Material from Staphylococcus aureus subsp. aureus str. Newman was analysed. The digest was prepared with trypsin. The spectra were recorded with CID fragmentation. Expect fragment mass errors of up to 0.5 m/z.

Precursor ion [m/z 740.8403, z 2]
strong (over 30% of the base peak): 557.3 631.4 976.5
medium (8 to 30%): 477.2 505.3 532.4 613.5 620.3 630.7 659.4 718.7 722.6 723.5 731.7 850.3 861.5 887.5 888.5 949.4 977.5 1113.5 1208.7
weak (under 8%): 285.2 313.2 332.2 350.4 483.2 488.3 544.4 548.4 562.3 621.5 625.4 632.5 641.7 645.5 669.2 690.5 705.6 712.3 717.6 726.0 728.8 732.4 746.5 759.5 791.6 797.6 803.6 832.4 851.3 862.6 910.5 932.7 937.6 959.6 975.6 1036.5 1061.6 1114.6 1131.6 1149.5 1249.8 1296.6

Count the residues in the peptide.
12 residues in total.

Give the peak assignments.
| m/z | ion |
|---|---|
| 332.2 | y2 +FR[+10.0083] |
| 532.4 | y4 +SI |
| 631.4 | y5 +V |
| 746.5 | y6 +D |
| 861.5 | y7 +D |
| 976.5 | y8 +D |
| 1113.5 | y9 +H |
| 557.3 | y9++ |
| 630.7 | y10++ +F |
| 659.4 | y11++ +G |
| 505.3 | b4 |
| 620.3 | b5 +D |
| 850.3 | b7 +DD |
| 949.4 | b8 +V |
| 1036.5 | b9 +S |
| 1149.5 | b10 +I |
| 1296.6 | b11 +F |
| 613.5 | y5-H2O |
| 959.6 | y8-NH3 |
| 832.4 | b7-H2O |
| 1131.6 | b10-H2O |
| 477.2 | a4 |
| 731.7 | parent-H2O++ |
| 632.5 | y5 13C |
| 851.3 | b7 13C |
| 862.6 | y7 13C |
| 977.5 | y8 13C |
| 1114.6 | y9 13C |

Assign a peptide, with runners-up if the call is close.
YGFHDDDVSIFR[+10.0083], probability 99%

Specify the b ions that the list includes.
b4, b5, b7, b8, b9, b10 and b11.

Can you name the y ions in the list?
y2, y4, y5, y6, y7, y8, y9, y10 and y11.